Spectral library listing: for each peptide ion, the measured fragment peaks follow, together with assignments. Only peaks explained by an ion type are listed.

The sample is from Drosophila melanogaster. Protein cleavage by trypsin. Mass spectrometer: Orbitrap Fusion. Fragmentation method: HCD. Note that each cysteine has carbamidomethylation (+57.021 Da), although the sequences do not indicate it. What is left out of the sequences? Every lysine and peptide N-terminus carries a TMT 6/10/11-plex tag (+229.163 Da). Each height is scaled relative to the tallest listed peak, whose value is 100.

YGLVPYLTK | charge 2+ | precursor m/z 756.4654
* 136.076 -> 11 [imm. Y];
* 230.170 -> 85 [whole tag];
* 261.123 -> 10 [internal PY];
* 365.238 -> 13 [a1];
* 376.274 -> 24 [y1];
* 393.233 -> 14 [b1];
* 450.254 -> 47 [b2];
* 477.323 -> 19 [y2];
* 535.344 -> 42 [a3];
* 563.338 -> 100 [b3];
* 590.408 -> 12 [y3];
* 634.412 -> 16 [a4];
* 662.407 -> 51 [b4];
* 753.471 -> 9 [y4];
* 850.523 -> 92 [y5];
* 894.530 -> 7 [a6];
* 922.525 -> 6 [b6];
* 949.593 -> 14 [y6];
* 1119.695 -> 8 [y8]
ID confidence: 99%

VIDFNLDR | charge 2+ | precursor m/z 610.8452
* 112.087 -> 10 [imm. R-NH3];
* 120.081 -> 25 [imm. F];
* 158.092 -> 15 [y1-NH3];
* 175.119 -> 100 [y1];
* 229.118 -> 8 [internal ID];
* 230.170 -> 66 [whole tag];
* 262.118 -> 9 [internal FN];
* 273.119 -> 13 [y2-NH3];
* 290.145 -> 5 [y2];
* 301.243 -> 24 [a1];
* 329.238 -> 30 [b1];
* 377.145 -> 6 [internal DFN];
* 386.203 -> 6 [y3-NH3];
* 403.230 -> 6 [y3];
* 442.322 -> 15 [b2];
* 490.228 -> 7 [internal IDFN];
* 500.246 -> 8 [y4-NH3];
* 557.349 -> 72 [b3];
* 664.340 -> 69 [y5];
* 676.422 -> 6 [a4];
* 704.417 -> 24 [b4];
* 762.339 -> 4 [y6-NH3];
* 779.367 -> 12 [y6];
* 790.465 -> 10 [a5];
* 818.460 -> 34 [b5];
* 892.451 -> 21 [y7];
* 1046.576 -> 10 [b7]
ID confidence: 99%

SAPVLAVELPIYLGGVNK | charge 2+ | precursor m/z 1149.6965
* 136.076 -> 13 [imm. Y];
* 169.133 -> 9 [internal PV-CO];
* 197.128 -> 17 [internal PV];
* 230.170 -> 100 [whole tag];
* 289.206 -> 12 [a1];
* 317.202 -> 35 [b1];
* 360.244 -> 23 [a2];
* 376.276 -> 26 [y1];
* 388.238 -> 40 [b2];
* 490.319 -> 20 [y2];
* 556.367 -> 26 [a4];
* 584.362 -> 38 [b4];
* 646.407 -> 9 [y4];
* 697.442 -> 32 [b5];
* 703.431 -> 31 [y5];
* 768.482 -> 30 [b6];
* 867.549 -> 15 [b7];
* 868.553 -> 16 [b7 13C];
* 979.575 -> 19 [y7];
* 996.594 -> 37 [b8];
* 1092.663 -> 10 [y8];
* 1109.678 -> 16 [b9];
* 1110.678 -> 20 [b9 13C];
* 1189.707 -> 35 [y9];
* 1190.717 -> 36 [y9 13C];
* 1302.798 -> 13 [y10];
* 1303.802 -> 14 [y10 13C]
ID confidence: 99%

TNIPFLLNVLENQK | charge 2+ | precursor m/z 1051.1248
* 120.081 -> 17 [imm. F];
* 228.135 -> 10 [internal NI];
* 230.170 -> 83 [whole tag];
* 245.127 -> 16 [internal PF];
* 331.218 -> 22 [b1];
* 358.212 -> 10 [internal IPF];
* 376.275 -> 46 [y1];
* 417.266 -> 24 [a2];
* 445.260 -> 100 [b2];
* 530.350 -> 75 [a3];
* 558.344 -> 50 [b3];
* 618.376 -> 28 [y3];
* 684.406 -> 12 [internal PFLLNV];
* 747.417 -> 25 [y4];
* 860.503 -> 20 [y5];
* 887.556 -> 11 [a6];
* 915.551 -> 18 [b6];
* 1028.632 -> 19 [b7];
* 1056.589 -> 11 [y7-NH3];
* 1073.615 -> 20 [y7];
* 1142.673 -> 19 [b8];
* 1186.700 -> 19 [y8];
* 1299.787 -> 15 [y9];
* 1543.903 -> 37 [y11]
ID confidence: 99%

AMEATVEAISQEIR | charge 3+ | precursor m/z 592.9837
* 230.170 -> 25 [whole tag];
* 288.202 -> 32 [y2];
* 545.305 -> 23 [y4];
* 561.288 -> 37 [b3];
* 632.331 -> 100 [b4];
* 715.365 -> 57 [b5-H2O];
* 733.374 -> 55 [b5];
* 745.419 -> 49 [y6];
* 945.497 -> 30 [y8]
ID confidence: 99%